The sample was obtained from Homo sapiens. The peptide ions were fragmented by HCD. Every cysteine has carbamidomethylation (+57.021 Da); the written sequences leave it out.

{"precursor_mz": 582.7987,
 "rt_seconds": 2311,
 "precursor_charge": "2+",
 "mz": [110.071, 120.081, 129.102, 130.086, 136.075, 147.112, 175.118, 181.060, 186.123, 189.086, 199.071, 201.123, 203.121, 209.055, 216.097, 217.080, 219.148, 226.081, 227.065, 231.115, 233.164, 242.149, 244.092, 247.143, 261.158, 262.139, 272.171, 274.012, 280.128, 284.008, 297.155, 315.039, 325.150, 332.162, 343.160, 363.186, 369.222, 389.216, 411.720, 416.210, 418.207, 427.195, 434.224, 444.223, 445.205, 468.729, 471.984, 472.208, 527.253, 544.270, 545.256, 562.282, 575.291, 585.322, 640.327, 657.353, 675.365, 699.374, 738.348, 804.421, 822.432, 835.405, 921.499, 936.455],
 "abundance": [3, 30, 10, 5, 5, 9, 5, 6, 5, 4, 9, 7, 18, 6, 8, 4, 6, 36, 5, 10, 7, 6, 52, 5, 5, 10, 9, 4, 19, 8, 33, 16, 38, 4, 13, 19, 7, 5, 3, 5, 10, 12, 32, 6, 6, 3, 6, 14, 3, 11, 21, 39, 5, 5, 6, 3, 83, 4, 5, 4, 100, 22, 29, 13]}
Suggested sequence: ENVFLQATDK (prob. 99%)
Modifications: none; Molecular formula: C51H81N13O18; Monoisotopic mass: 1163.5823 Da; Intensity explained: 68%; Taxon: Homo sapiens; Residues whose order the peaks leave open: E1-N2
Peak assignments: y1 (147.112), y2 (262.139), y3 (363.186), y4 (434.224), y5 (562.282), y6 (675.365), y7 (822.432), y7++ (411.720), y8 (921.499), b2 (244.092), b3 (343.160), y1-H2O (129.102), y1-NH3 (130.086), y4-H2O (416.210), y5-H2O (544.270), y5-NH3 (545.256), y6-H2O (657.353), y7-H2O (804.421), b2-H2O (226.081), b2-NH3 (227.065), b3-H2O (325.150), a2 (216.097), int. TD-CO (189.086), int. TD-H2O (199.071), int. TD (217.080), int. VF-CO (219.148), int. FL-CO (233.164), int. LQ (242.149), int. VF (247.143), int. FL (261.158), int. FLQ (389.216), immonium F (120.081)